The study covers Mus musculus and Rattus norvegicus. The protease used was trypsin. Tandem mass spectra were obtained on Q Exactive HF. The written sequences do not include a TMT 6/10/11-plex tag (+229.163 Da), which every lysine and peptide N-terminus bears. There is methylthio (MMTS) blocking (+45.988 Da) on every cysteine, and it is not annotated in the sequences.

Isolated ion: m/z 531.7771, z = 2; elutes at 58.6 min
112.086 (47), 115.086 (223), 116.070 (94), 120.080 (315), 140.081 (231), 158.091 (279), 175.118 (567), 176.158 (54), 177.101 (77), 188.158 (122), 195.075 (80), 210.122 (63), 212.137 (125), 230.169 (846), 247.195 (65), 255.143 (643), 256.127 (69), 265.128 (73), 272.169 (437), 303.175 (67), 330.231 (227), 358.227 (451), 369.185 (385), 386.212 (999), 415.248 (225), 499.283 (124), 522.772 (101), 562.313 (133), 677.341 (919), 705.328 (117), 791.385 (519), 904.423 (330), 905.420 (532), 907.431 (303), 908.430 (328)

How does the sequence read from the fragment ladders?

The precursor is at m/z 531.7771, its charge is 2+, and its neutral mass is 1061.540 Da.

y series from the C-terminal end, starting value H2O + H+ (19.018):
y1 175.118: +156.100 = R
y2 272.169: +97.051 = P
y3 386.212: +114.043 = N
y(n) 705.328: +319.116 = a stretch that the mass alone does not identify
How far from the last y ion to MH+? 357.22 = Q with the terminal +229.16

b ions read from the N-terminal end; the starting point is a proton (1.007):
b1 358.227: +357.220 = Q with the terminal +229.16
b2 415.248: +57.021 = G
b3 562.313: +147.065 = F
b4 677.341: +115.028 = D
b5 791.385: +114.044 = N
How far from the last b ion to MH+ minus water? 253.15 = a gap, perhaps P + R

The peptide matched here is QGFDNPR; its mass is calculated as 1061.546 Da.

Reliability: almost certain
Annotation: 175.118 = y1 +R, 272.169 = y2 +P, 386.212 = y3 +N, 705.328 = y6 +GFD, 358.227 = b1 +Q, 415.248 = b2 +G, 562.313 = b3 +F, 677.341 = b4 +D, 791.385 = b5 +N, 158.091 = y1-NH3, 255.143 = y2-NH3, 369.185 = y3-NH3, 330.231 = a1, 522.772 = precursor-H2O(2+), 112.086 = imm(R-NH3), 120.080 = imm(F), 230.169 = tag ion